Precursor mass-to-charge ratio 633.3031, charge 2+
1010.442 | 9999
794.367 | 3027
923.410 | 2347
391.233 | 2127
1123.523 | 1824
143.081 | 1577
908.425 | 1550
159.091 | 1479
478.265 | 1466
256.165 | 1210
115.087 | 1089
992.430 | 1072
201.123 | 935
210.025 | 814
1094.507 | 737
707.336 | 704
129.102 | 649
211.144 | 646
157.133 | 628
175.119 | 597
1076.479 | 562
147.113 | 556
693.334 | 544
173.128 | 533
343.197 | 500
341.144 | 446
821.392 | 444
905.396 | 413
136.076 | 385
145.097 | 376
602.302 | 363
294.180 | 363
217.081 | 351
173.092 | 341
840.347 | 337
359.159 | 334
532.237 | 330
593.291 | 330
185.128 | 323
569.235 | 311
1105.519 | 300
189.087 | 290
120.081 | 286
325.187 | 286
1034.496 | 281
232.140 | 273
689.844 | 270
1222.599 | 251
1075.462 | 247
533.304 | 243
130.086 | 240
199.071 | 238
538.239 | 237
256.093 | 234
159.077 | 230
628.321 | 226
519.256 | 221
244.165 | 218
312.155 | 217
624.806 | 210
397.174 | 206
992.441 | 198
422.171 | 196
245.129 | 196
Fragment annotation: y1+ = 147.113, y2+ = 294.180, y3+ = 391.233, y4+ = 478.265, y5+ = 593.291, y6+ = 707.336, y7+ = 794.367, y8+ = 923.410, y9+ = 1010.442, y10+ = 1123.523, b2+ = 143.081, b3+ = 256.165, b4+ = 343.197, y1-H2O+ = 129.102, y1-NH3+ = 130.086, y8-H2O+ = 905.396, y9-H2O+ = 992.430, y10-H2O+ = 1105.519, b4-H2O+ = 325.187, a2+ = 115.087, internal-AI-CO = 157.133, internal-IS-CO = 173.128, internal-AI = 185.128, internal-SE-CO = 189.087, internal-SE-H2O = 199.071, internal-IS = 201.123, internal-SE = 217.081, internal-PF = 245.129, imm. F = 120.081
Candidates, best first: {"AAISESNDSPFK": "99%"}
Molecular formula: C54H84N14O21; Monoisotopic mass: 1264.5935 Da; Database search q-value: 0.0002; Precursor neutral mass: 1264.592 Da; Stretches of unproven order: none

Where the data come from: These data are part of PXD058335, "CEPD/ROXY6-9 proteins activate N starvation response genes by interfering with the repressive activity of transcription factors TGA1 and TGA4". In terms of species, the sample is from Arabidopsis thaliana. Experimental condition: strain: Col-0; material: root; treatment: biotin 150 µM, 1 h; extract: streptavidin pull-down of biotinylated proteins. The digest was prepared with trypsin. MS instrument: Q Exactive HF. Charge deconvolution was applied to those fragments whose charge was readable.